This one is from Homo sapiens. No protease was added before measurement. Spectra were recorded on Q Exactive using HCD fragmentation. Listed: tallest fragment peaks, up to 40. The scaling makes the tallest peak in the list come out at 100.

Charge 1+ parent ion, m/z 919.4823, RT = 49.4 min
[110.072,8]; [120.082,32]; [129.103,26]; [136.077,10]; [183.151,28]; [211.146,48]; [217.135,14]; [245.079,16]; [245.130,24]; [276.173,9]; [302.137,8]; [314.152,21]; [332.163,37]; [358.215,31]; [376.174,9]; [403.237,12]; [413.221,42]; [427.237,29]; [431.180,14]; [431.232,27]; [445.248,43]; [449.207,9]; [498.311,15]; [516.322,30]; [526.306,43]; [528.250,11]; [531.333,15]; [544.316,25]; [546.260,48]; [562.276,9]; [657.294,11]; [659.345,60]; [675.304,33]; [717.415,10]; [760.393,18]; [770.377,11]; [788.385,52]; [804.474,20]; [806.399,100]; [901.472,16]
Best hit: IPFSVDEI
Reliability: 0.99
Elemental formula: C43H66N8O14
Calculated mass: 918.4698 Da
Precursor error: +5.6 ppm
Explained intensity: 82%
Bond coverage: 7 of 7
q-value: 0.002
Peak annotations:
[110.072,8] none; [120.082,32] imm F; [129.103,26] none; [136.077,10] none; [183.151,28] a2; [211.146,48] b2; [217.135,14] internal PF-CO; [245.079,16] internal DE; [245.130,24] internal PF; [276.173,9] none; [302.137,8] internal SVD; [314.152,21] internal PFS-H2O; [332.163,37] internal PFS; [358.215,31] b3; [376.174,9] y3; [403.237,12] none; [413.221,42] none; [427.237,29] b4-H2O; [431.180,14] internal SVDE; [431.232,27] internal PFSV; [445.248,43] b4; [449.207,9] internal FSVD; [498.311,15] none; [516.322,30] a5; [526.306,43] b5-H2O; [528.250,11] none; [531.333,15] none; [544.316,25] b5; [546.260,48] internal PFSVD; [562.276,9] y5; [657.294,11] none; [659.345,60] b6; [675.304,33] internal PFSVDE; [717.415,10] none; [760.393,18] a7; [770.377,11] b7-H2O; [788.385,52] b7; [804.474,20] none; [806.399,100] y7; [901.472,16] precursor-H2O